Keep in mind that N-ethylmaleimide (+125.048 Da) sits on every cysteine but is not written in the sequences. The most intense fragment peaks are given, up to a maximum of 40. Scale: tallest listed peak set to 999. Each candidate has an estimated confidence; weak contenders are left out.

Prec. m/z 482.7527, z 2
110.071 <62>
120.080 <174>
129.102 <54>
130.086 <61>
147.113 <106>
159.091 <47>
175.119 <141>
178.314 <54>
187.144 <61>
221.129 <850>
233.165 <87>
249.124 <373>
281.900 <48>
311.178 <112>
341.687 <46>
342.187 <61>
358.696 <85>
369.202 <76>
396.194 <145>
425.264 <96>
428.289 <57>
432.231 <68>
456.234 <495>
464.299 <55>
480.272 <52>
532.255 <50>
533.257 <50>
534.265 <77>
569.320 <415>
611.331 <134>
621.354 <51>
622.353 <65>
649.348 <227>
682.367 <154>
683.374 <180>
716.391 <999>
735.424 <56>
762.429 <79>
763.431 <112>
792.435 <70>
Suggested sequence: TFFISGHR (near certain, 99%)
Calculated mass: 963.4926 Da | Precursor mass error: -1.9 ppm | Intensity explained: 63% | Backbone bonds with an ion: 6 of 7 | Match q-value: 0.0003 | Protein: Inorganic pyrophosphatase (RHTO0S_03e03224g, A0A061ATN9) | Position in protein: 278-285 | Order not fixed by the main ion series: G6-H7
Annotation: 110.07 imm(H), 120.08 imm(F), 175.12 y1, 221.13 a2, 249.12 b2, 358.70 y6^2, 369.20 y3, 396.19 b3, 432.23 y7^2, 456.23 y4, 569.32 y5, 716.39 y6

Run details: The study covers Yarrowia lipolytica and Rhodotorula toruloides. Sample details: strain: IFO0880; material: cells; method: label-free data-dependent acquisition, Orbitrap Fusion Lumos. Digestion of the proteins employed trypsin. Precursors were fragmented using HCD.